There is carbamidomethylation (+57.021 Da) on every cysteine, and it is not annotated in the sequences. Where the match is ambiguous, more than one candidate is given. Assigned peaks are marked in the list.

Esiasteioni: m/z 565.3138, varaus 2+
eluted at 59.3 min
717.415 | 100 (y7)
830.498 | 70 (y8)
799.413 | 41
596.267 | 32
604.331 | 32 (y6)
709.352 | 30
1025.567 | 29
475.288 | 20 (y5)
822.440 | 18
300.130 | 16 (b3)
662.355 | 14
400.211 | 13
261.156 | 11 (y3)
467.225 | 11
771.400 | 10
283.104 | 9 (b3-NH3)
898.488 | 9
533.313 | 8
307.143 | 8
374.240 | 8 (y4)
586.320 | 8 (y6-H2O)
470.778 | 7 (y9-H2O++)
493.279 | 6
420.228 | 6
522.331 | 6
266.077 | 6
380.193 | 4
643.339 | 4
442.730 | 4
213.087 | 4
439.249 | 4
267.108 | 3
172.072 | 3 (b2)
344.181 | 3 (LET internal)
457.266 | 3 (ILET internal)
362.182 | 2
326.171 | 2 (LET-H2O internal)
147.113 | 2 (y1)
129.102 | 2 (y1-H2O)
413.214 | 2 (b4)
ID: NGQILETIGGK
How sure: 0.99
Chemical formula: C48H84N14O17 | Calculated mass: 1128.6139 Da | Precursor error: -0.7 ppm | Matched intensity: 52% | Bond coverage: 8 of 10 | Observed mass: 1128.613 Da | Termini: one end was not made by the enzyme | Residues the ladder does not order: N1-G2

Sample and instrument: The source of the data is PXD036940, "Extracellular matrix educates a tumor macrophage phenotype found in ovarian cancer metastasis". The sample was obtained from Homo sapiens. The study asks whether the tumor extracellular matrix directly educates tumor-associated macrophage phenotypes in ovarian cancer omental metastasis. Patient metastatic tissues were decellularized, and their ECM composition was profiled by ECM-focused proteomics; these profiles were grouped into ECM composition groups and related to disease score and immune cell counts. Monocytes were then cultured on the decellularized tissues. Enzyme used for proteolysis: trypsin. MS used: Q Exactive.